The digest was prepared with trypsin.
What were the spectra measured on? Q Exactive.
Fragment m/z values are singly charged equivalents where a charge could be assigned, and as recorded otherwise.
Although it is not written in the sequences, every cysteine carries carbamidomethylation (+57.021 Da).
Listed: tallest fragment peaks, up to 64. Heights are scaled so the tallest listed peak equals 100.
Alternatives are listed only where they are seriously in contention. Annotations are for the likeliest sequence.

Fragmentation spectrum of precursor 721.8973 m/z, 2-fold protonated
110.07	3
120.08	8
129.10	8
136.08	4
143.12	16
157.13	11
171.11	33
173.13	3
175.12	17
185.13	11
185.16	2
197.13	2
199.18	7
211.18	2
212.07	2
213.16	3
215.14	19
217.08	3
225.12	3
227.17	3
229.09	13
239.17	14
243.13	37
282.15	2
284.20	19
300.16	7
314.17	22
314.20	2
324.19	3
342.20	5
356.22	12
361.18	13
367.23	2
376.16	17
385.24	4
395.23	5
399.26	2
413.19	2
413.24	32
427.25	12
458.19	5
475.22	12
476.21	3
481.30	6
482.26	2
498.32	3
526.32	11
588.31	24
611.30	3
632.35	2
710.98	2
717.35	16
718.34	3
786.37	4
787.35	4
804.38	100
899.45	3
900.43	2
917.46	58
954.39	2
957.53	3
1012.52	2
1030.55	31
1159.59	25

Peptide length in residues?
13 residues long.

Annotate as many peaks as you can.
175.12 [y1]; 361.18 [y3]; 475.22 [y4]; 588.31 [y5]; 717.35 [y6]; 804.38 [y7]; 917.46 [y8]; 1030.55 [y9]; 1159.59 [y10]; 171.11 [b2]; 284.20 [b3]; 413.24 [b4]; 526.32 [b5]; 458.19 [y4-NH3]; 786.37 [y7-H2O]; 787.35 [y7-NH3]; 899.45 [y8-H2O]; 900.43 [y8-NH3]; 395.23 [b4-H2O]; 143.12 [a2]; 385.24 [a4]; 498.32 [a5]; 157.13 [internal AI-CO]; 185.13 [internal AI]; 199.18 [internal LI-CO]; 215.14 [internal IE-CO]; 217.08 [internal SE]; 225.12 [internal IE-H2O]; 227.17 [internal LI]; 243.13 [internal IE]; 314.17 [internal AIE]; 314.20 [internal LIS]; 356.22 [internal IEL]; 427.25 [internal AIEL]

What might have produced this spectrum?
{"VAIELISEINGER": "99%"}

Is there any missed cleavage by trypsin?
Count: 0.

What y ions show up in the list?
y1, y3, y4, y5, y6, y7, y8, y9 and y10.